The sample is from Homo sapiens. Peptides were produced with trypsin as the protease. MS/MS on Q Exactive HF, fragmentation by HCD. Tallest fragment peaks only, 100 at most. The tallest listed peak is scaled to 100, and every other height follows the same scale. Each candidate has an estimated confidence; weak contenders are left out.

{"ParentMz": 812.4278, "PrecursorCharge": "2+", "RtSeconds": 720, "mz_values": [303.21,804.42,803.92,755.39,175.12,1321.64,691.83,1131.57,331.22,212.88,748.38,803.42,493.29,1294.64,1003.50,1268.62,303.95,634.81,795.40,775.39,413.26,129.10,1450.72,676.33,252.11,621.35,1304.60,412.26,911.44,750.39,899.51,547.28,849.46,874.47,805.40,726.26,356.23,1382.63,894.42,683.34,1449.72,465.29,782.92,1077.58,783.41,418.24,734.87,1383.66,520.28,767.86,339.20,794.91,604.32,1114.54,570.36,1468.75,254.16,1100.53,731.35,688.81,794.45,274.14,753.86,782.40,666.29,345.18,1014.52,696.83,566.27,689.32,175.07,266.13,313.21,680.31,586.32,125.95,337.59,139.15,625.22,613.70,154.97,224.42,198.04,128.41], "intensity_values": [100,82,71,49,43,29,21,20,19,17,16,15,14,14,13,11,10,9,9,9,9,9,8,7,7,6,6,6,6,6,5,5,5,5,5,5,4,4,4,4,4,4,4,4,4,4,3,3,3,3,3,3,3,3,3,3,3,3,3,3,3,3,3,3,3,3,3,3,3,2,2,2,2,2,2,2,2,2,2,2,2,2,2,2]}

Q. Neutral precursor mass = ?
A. 1622.841 Da, the result of (m/z minus 1.00728) times 2.

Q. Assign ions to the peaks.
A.
  175.12 y1 +R
  303.21 y2 +K
  418.24 y3 +D
  547.28 y4 +E
  676.33 y5 +E
  775.39 y6 +V
  874.47 y7 +V
  1003.50 y8 +E
  1131.57 y9 +Q
  1268.62 y10 +H
  634.81 y10++
  691.83 y11++ +N
  748.38 y12++ +L
  356.23 b3 +KLN
  493.29 b4 +H
  621.35 b5 +Q
  750.39 b6 +E
  849.46 b7 +V
  1077.58 b9 +VE
  1321.64 b11 +ED
  1449.72 b12 +K
  1114.54 y9-NH3
  683.34 y11-NH3++
  339.20 b3-NH3
  604.32 b5-NH3
  1304.60 b11-NH3
  465.29 a4
  803.42 precursor-H2O++
  803.92 precursor-NH3++
  252.11 int(NH)
  804.42 precursor-NH3++ isotope

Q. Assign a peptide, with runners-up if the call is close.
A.
  KLNHQEVVEEDKR (confidence 0.99)